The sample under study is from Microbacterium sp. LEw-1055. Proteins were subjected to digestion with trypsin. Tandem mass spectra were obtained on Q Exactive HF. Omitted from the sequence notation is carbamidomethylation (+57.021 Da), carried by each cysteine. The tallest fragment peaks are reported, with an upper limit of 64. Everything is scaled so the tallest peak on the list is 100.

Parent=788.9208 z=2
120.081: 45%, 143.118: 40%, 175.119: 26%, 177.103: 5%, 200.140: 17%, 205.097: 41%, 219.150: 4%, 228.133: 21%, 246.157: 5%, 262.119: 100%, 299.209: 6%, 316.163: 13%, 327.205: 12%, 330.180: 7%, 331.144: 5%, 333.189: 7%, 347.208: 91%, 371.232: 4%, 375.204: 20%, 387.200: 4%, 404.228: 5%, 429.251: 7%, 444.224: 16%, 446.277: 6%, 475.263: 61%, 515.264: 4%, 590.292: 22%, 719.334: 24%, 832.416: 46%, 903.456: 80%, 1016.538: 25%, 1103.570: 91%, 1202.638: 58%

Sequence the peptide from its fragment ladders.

Precursor record: m/z 788.9208 | charge 2+ | neutral mass 1575.827 Da.

y ions, from the C-terminus, starting at water plus a proton (19.018):
y1 175.119: +156.101 = R
y2 246.157: +71.038 = A
y3 333.189: +87.032 = S
y4 404.228: +71.039 = A
y5 475.263: +71.035 = A
y6 590.292: +115.029 = D
y7 719.334: +129.042 = E
y8 832.416: +113.082 = L/I
y9 903.456: +71.040 = A
y10 1016.538: +113.082 = L/I
y11 1103.570: +87.032 = S
y12 1202.638: +99.068 = V
From the final y ion to the full peptide (MH+): 374.20 = a gap that this step does not resolve

b ladder, starting at 1.007 for a proton, read from the N-terminus:
b2 205.097: +204.090 = a gap that could be F + G
b3 262.119: +57.022 = G
b4 375.204: +113.085 = L/I

Together the steps give [gap 204.090]GLVSLALEDAASAR, with each open stretch written as its mass. Any L could be I.

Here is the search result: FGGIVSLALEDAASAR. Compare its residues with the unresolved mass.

- FG: calculated 204.090, observed 204.090
Peptide mass: 1575.826 Da (calculated).

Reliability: firm, 99%
Annotation: 120.08 Imm-F | 175.12 y(1) | 177.10 a(2) | 205.10 b(2) | 228.13 int. GGI | 246.16 y(2) | 262.12 b(3) | 316.16 y(3)-NH3 | 327.21 int. GGIV | 333.19 y(3) | 347.21 a(4) | 371.23 int. VSLA | 375.20 b(4) | 387.20 y(4)-NH3 | 404.23 y(4) | 475.26 y(5) | 590.29 y(6) | 719.33 y(7) | 832.42 y(8) | 903.46 y(9) | 1016.54 y(10) | 1103.57 y(11) | 1202.64 y(12)